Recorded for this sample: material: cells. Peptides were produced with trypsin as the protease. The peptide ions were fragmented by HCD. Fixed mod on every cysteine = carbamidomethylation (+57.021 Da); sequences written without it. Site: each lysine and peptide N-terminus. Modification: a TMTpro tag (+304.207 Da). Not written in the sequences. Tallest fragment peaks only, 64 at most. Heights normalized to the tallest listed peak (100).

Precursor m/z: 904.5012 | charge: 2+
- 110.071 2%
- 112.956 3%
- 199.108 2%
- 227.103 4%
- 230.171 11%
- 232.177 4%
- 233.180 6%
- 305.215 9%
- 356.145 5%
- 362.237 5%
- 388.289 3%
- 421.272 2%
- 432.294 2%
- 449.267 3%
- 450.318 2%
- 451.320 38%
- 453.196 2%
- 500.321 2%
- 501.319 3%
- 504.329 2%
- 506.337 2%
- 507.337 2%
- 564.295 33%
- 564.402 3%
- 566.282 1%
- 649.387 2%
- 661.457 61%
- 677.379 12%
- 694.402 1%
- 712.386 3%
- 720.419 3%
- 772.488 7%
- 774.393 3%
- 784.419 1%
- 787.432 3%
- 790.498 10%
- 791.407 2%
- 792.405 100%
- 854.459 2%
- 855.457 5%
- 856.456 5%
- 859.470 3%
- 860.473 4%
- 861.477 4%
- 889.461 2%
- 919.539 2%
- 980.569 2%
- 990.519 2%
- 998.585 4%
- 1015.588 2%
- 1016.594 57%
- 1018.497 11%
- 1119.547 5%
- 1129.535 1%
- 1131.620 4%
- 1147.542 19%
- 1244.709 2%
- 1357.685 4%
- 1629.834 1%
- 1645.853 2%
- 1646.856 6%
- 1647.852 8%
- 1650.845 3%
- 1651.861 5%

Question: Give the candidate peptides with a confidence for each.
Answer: GSDLDPEEPIK [99%]

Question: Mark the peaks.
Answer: 199.108 = int. PE-CO | 227.103 = int. PE | 305.215 = intact tag | 356.145 = int. PEE | 362.237 = b1 | 421.272 = a2 | 449.267 = b2 | 451.320 = y1 | 453.196 = int. PEEP | 564.295 = b3 | 564.402 = y2 | 566.282 = int. PEEPI | 649.387 = a4 | 661.457 = y3 | 677.379 = b4 | 772.488 = y4-H2O | 774.393 = b5-H2O | 790.498 = y4 | 792.405 = b5 | 889.461 = b6 | 919.539 = y5 | 998.585 = y6-H2O | 1016.594 = y6 | 1018.497 = b7 | 1119.547 = a8 | 1129.535 = b8-H2O | 1131.620 = y7 | 1147.542 = b8 | 1244.709 = y8 | 1357.685 = b10